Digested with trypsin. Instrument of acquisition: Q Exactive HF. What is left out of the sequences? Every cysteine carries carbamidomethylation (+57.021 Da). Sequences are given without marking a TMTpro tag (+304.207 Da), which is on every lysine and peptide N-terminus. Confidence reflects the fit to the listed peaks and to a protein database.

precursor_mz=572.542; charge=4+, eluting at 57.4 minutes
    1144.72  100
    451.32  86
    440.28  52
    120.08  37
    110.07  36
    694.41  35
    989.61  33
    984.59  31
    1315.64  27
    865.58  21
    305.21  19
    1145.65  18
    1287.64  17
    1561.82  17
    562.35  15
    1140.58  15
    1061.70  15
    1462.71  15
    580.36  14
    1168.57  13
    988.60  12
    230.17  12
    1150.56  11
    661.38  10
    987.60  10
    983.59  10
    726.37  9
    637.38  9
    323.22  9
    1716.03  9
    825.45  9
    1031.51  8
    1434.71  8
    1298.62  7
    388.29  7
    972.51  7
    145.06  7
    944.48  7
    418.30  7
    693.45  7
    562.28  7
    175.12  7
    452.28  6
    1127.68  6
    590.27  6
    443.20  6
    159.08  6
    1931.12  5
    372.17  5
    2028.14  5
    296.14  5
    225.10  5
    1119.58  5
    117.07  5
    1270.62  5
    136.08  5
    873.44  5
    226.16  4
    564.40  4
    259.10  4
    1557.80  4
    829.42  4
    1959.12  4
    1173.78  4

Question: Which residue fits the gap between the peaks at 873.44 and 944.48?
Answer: Observed difference: 71.04. Matching residue: alanine (A). Residue mass: 71.04.

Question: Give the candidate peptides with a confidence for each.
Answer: SGNYFASHFFMGGEK [99%]

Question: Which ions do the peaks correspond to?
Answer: imm(H) = 110.07; imm(F) = 120.08; imm(Y) = 136.08; y1++ = 226.16; ASH internal = 296.14; whole tag = 305.21; SHF internal = 372.17; FASH internal = 443.20; y1 = 451.32; y2-H2O = 562.35; y2 = 580.36; y3 = 637.38; y4 = 694.41; b4 = 726.37; y5 = 825.45; b5 = 873.44; b6 = 944.48; b7 = 1031.51; y7 = 1119.58; a8 = 1140.58; b8-H2O = 1150.56; b8 = 1168.57; a9 = 1287.64; b9-NH3 = 1298.62; b9 = 1315.64; a10 = 1434.71; b10 = 1462.71

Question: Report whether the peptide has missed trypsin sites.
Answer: None were missed.

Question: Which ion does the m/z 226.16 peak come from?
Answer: m/z 226.16 is y1++: the last residue (K), charge 2+.